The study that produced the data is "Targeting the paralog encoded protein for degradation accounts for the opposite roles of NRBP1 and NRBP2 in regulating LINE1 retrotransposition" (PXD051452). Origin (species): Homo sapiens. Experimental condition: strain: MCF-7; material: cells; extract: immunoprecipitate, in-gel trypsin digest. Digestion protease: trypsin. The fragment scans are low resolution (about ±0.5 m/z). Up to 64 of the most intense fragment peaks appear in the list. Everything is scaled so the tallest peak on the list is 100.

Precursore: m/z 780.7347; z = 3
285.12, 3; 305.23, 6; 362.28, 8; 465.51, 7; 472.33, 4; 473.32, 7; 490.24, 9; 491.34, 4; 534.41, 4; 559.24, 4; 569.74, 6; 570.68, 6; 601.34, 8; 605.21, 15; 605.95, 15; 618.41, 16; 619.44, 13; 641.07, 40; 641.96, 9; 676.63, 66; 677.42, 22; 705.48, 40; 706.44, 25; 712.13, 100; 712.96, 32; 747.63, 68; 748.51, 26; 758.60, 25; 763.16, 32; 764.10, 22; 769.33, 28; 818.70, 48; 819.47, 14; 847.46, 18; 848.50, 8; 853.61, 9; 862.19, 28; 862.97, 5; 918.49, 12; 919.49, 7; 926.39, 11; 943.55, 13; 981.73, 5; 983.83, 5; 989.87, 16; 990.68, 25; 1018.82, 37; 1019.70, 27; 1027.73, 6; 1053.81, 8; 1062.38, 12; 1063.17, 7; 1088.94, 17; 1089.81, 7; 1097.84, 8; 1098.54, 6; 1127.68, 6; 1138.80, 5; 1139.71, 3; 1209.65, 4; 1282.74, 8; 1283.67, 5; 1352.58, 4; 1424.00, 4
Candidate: [Acetyl]-DKLAQQQAAAAAAAAAAASQQGSAK, 0.80; or other, 0.20
Measured neutral mass: 2339.182 Da
Assigned peaks: 712.13 = b15++, 747.63 = b16++, 676.63 = b14++, 818.70 = b18++, 705.48 = y7, 641.07 = b13++, 1018.82 = b22++, 862.19 = b19++, 758.60 = y8-H2O, 847.46 = y9, 618.41 = y6, 989.87 = b21++ or y11, 605.21 = b12++, 918.49 = y10, 1062.38 = b23++, 926.39 = b20++, 490.24 = y5, 362.28 = y4, 848.50 = y9 M+1, 1097.84 = b24++, 601.34 = y6-NH3, 919.49 = y10 M+1, 473.32 = y5-NH3, 305.23 = y3, 1138.80 = b11, 1209.65 = b12, 472.33 = y5-H2O, 534.41 = b10++, 1139.71 = b11 M+1